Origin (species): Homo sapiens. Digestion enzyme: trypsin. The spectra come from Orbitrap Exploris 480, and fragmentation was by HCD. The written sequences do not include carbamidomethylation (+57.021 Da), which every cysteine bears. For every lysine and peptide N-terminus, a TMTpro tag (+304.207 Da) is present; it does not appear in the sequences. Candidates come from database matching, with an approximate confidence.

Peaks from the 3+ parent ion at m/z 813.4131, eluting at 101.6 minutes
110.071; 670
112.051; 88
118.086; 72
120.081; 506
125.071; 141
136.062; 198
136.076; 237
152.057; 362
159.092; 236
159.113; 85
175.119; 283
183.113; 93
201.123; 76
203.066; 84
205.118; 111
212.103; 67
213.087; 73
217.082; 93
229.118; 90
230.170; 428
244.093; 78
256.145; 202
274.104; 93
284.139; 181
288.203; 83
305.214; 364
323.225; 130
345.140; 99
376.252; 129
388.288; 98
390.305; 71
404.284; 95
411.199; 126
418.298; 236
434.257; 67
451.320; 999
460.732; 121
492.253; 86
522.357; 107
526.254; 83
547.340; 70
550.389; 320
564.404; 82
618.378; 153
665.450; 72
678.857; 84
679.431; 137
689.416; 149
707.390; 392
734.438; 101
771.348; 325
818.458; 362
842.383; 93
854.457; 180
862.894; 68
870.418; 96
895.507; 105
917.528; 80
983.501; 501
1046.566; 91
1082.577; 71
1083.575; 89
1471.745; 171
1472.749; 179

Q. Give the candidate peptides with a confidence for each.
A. ISSDFEVGDSMASEEVK, secure

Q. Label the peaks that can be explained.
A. 451.320 y1; 550.389 y2; 679.431 y3; 895.507 y5; 418.298 b1; 707.390 b4; 854.457 b5; 983.501 b6; 1082.577 b7; 390.305 a1; 120.081 F immonium; 305.214 whole tag; 1083.575 b7 isotope

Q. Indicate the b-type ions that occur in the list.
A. b1, b4, b5, b6 and b7.

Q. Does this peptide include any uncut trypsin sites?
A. Missed sites: 0.